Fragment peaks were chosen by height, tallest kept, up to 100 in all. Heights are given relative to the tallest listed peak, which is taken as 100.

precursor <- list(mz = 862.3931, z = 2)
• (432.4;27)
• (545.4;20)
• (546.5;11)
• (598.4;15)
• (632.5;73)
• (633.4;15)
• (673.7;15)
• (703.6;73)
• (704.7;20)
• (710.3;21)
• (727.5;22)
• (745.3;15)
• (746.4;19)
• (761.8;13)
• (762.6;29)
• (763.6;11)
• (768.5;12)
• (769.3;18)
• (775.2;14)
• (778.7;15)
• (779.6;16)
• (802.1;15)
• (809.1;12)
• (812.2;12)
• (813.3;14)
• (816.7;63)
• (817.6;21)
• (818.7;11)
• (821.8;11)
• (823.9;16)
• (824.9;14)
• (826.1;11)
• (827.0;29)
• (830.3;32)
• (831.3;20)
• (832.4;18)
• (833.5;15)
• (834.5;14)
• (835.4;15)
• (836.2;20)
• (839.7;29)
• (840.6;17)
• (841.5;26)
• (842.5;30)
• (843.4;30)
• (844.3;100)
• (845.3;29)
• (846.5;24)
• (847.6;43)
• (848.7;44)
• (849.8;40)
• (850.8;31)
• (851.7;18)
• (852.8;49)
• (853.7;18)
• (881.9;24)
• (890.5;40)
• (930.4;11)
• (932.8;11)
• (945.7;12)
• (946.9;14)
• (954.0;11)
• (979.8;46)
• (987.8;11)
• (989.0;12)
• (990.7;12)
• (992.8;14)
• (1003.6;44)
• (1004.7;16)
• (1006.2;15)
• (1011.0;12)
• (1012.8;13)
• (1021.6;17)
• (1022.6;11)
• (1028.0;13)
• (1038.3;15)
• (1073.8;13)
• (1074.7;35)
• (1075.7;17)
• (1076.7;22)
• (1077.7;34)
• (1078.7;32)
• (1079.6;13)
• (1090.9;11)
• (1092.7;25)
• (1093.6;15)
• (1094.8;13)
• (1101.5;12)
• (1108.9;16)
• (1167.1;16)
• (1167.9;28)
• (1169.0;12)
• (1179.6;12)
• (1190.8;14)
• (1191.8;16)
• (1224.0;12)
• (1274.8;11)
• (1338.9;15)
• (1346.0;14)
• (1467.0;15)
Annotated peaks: 432.4 y4; 545.4 y5; 598.4 b5-H2O; 632.5 y6; 633.4 y6 M+1; 703.6 y7; 704.7 y7 M+1; 727.5 b6-H2O; 816.7 y8; 817.6 y8 M+1; 890.5 b7-H2O; 979.8 y9; 1003.6 b8-H2O; 1004.7 b8-H2O M+1; 1021.6 b8; 1022.6 b8 M+1; 1074.7 b9-H2O; 1075.7 b9-H2O M+1; 1179.6 b10
Call: EQQDDEYLASLAADR
Posterior probability: 99%
PTMs: none | From protein: UBX domain-containing protein (SELMODRAFT_268911, D8SN42) | Position in protein: 207-221 | Order not shown by the fragments: E1-E6, A12-R15

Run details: The origin of the sample is Selaginella moellendorffii. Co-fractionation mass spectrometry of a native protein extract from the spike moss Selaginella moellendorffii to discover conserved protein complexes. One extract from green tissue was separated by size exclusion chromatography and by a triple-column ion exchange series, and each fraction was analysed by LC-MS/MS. Sample conditions: run type: fraction series; material: green tissue; extract: native protein extract, size exclusion chromatography; fraction: SEC fraction 23. Enzyme used for proteolysis: trypsin. Instrument: Orbitrap Fusion Lumos. Expect fragment mass errors of up to 0.5 m/z.